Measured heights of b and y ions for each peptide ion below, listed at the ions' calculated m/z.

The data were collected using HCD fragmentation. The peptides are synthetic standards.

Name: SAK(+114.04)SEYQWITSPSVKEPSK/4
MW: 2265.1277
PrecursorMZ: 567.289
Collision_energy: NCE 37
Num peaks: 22
147.113 33 y_1
159.076 23 b_2
234.145 11 y_2
331.198 60 y_3
387.721 4 y_7++
401.214 44 b_3
436.248 100 y_8++
460.240 20 y_4
479.764 34 y_9++
488.246 9 b_4
586.830 15 y_11++
588.335 35 y_5
617.289 26 b_5
679.869 6 y_12++
687.404 23 y_6
774.436 37 y_7
780.352 21 b_6
871.488 83 y_8
908.411 24 b_7
958.520 31 y_9
1059.568 50 y_10
1172.652 8 y_11

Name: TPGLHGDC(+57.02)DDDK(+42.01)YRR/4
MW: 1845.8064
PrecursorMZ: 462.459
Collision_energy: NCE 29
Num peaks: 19
175.119 6 y_1
199.108 3 b_2
253.640 1 b_5++
332.698 27 y_4++
390.212 25 y_5++
390.505 2 y_8+++
447.725 25 y_6++
493.541 60 y_11+++
505.239 15 y_7++
531.235 8 y_12+++
550.243 55 y_13+++
582.594 100 y_14+++
585.254 30 y_8++
642.767 11 y_9++
664.389 3 y_4
671.278 70 y_10++
739.807 27 y_11++
796.350 4 y_12++
824.860 10 y_13++

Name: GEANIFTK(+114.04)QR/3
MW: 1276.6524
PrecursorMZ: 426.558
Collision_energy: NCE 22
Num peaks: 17
175.119 8 y_1
187.071 69 b_2
258.108 8 b_3
273.161 5 y_3++
303.178 30 y_2
323.685 22 y_4++
372.151 5 b_4
397.219 46 y_5++
453.761 22 y_6++
485.235 16 b_5
510.783 17 y_7++
545.315 31 y_3
546.301 100 y_8++
632.304 3 b_6
646.363 74 y_4
793.432 75 y_5
906.516 14 y_6

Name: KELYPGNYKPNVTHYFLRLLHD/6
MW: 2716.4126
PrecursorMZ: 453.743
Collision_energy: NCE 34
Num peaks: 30
134.045 55 y_1
258.145 32 b_2
271.104 45 y_2
371.229 100 b_3
384.188 5 y_3
405.221 9 y_9+++
438.903 2 y_10+++
457.266 7 y_7++
497.272 9 y_4
502.265 5 b_13+++
534.292 45 b_4
538.798 18 y_8++
542.291 23 y_13+++
547.287 18 b_9++
584.990 9 y_14+++
595.814 11 b_10++
607.327 25 y_9++
639.344 14 y_15+++
653.373 9 y_5
657.851 16 y_10++
677.358 5 y_16+++
696.366 14 y_17+++
707.385 7 y_11++
764.407 14 y_12++
766.457 9 y_6
812.933 43 y_13++
876.981 5 y_14++
913.525 18 y_7
1076.589 16 y_8
1213.648 5 y_9

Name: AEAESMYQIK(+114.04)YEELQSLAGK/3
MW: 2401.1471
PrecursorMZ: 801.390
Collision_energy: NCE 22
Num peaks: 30
147.113 3 y_1
201.087 51 b_2
204.134 8 y_2
272.124 14 b_3
275.171 12 y_3
388.255 4 y_4
401.167 12 b_4
475.287 10 y_5
488.199 4 b_5
569.293 8 y_10++
603.346 11 y_6
619.239 6 b_6
633.295 5 b_10++
690.362 27 y_11++
716.430 11 y_7
746.904 13 y_12++
810.933 6 y_13++
843.869 4 b_13++
845.473 17 y_8
892.465 30 y_14++
910.361 6 b_8
957.985 13 y_15++
974.515 16 y_9
1001.501 56 y_16++
1023.445 13 b_9
1066.022 31 y_17++
1101.541 100 y_18++
1137.579 19 y_10
1265.583 4 b_10
1379.717 4 y_11

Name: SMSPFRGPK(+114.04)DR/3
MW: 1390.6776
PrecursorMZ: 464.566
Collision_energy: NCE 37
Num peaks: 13
175.119 36 y_1
219.080 18 b_2
290.146 5 y_2
306.112 2 b_3
315.172 3 y_4++
343.683 1 y_5++
421.733 6 y_6++
495.267 19 y_7++
543.794 56 y_8++
587.310 100 y_9++
629.337 8 y_4
652.830 6 y_10++
686.358 29 y_5